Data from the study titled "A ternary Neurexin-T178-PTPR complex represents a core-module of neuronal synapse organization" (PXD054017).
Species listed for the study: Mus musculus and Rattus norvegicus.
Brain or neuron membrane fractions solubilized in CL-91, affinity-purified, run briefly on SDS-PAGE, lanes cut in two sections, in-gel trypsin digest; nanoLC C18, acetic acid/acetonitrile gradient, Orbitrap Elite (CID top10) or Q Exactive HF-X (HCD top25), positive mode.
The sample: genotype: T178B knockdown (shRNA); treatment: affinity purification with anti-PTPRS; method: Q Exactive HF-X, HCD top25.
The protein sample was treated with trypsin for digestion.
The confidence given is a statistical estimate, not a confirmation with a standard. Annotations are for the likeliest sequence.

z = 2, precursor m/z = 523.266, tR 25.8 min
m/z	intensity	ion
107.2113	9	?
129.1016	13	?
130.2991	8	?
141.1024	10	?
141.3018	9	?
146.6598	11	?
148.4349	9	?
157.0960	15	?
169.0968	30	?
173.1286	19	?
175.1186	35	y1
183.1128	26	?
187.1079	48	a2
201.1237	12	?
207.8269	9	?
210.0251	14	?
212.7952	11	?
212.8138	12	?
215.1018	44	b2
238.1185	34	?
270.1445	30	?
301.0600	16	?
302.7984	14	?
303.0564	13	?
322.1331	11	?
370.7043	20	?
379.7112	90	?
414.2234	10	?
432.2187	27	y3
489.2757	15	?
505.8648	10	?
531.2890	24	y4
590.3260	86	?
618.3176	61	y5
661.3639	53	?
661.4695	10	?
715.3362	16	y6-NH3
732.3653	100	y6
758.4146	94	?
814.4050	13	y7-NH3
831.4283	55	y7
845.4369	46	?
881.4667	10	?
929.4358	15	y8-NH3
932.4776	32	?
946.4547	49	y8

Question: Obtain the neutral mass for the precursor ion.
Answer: It comes to 1044.517 Da, via (m/z − 1.00728) × 2.

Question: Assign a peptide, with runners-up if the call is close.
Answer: VDVNSVQER, probability 0.99
Another precursor seems to contribute: LSSPATLNSR [z=2] - b2 201.1237, y4 489.2757, y5 590.3260, y6 661.3639, y7 758.4146, y9 932.4776